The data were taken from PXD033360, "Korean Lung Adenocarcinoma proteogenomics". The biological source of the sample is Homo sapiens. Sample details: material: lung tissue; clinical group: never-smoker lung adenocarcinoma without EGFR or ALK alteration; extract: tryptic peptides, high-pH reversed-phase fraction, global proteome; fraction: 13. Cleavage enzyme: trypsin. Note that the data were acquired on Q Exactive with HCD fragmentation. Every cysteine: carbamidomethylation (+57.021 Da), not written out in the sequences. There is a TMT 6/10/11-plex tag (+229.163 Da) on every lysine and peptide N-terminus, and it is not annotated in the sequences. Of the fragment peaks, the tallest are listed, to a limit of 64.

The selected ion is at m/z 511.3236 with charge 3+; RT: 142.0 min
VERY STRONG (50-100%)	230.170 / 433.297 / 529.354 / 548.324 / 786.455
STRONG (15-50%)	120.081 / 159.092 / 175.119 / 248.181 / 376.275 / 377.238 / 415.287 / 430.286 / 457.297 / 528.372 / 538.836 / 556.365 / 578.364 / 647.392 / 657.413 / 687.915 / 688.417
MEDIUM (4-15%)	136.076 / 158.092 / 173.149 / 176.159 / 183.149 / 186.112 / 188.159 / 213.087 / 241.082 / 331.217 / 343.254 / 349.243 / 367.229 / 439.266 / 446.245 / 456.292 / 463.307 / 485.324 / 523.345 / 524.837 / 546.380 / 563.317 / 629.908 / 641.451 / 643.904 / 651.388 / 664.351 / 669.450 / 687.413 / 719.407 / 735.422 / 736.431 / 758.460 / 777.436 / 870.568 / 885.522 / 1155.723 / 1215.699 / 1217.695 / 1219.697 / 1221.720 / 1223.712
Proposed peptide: FWVGKPIAR
Conf.: 0.99
Modifications: only the fixed ones | Molecular formula: C69[13C]8H120N16[15N]2O14 | Theoretical neutral mass: 1530.9440 Da | Bond coverage: 7 of 8 | Organism: Homo sapiens
Matched peaks:
175.119	y1
456.292	y4
870.568	y6
485.324	y7++
1155.723	y8
578.364	y8++
377.238	b1
563.317	b2
719.407	b4
538.836	b5++
643.904	b7++
158.092	y1-NH3
439.266	y4-NH3
349.243	a1
120.081	immonium F
159.092	immonium W
230.170	cleaved tag
Probable second peptide in the scan: TVVQEVVDGK (3+), giving y1 376.275, b2 430.286, y2 433.297, b3 529.354, y3 548.324, y4 647.392, b4 657.413, b5 786.455, b6 885.522